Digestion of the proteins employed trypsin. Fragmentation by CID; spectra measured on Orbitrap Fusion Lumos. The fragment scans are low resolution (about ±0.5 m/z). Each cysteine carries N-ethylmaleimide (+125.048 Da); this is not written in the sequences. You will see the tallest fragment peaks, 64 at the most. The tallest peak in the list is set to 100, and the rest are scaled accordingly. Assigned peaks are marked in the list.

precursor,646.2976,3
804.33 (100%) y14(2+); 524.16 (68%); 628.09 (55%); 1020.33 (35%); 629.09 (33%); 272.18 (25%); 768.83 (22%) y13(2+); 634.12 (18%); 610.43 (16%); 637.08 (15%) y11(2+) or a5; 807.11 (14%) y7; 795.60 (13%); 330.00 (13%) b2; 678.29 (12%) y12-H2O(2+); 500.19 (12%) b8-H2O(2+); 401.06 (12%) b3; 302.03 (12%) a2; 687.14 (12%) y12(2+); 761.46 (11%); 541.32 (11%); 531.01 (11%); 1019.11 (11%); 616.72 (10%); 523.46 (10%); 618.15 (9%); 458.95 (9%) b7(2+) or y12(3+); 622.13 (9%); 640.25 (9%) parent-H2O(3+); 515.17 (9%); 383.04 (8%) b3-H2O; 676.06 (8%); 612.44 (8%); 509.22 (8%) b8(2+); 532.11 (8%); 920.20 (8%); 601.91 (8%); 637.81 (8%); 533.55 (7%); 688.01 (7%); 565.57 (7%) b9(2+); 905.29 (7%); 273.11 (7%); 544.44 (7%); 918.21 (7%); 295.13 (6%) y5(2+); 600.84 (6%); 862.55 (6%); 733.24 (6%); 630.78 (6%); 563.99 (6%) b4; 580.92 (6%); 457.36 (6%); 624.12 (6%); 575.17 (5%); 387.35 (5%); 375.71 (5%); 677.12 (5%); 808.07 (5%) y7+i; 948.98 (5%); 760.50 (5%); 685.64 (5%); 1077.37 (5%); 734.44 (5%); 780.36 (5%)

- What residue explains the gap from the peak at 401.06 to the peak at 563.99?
  Difference 162.93, in line with tyrosine (Y) (residue mass 163.06).

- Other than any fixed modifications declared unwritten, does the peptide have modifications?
  Yes, it has oxidation on M10.

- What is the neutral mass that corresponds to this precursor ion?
  Take the m/z, subtract 1.00728, multiply what remains by 3, and you get 1935.871 Da.

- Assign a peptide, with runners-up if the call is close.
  {"TCAYTNHTIM[+15.9949]AEALEK": "99%"}

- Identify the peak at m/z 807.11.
  Peak m/z 807.11 -> y7: the last 7 residues (MAEALEK), charge 1+.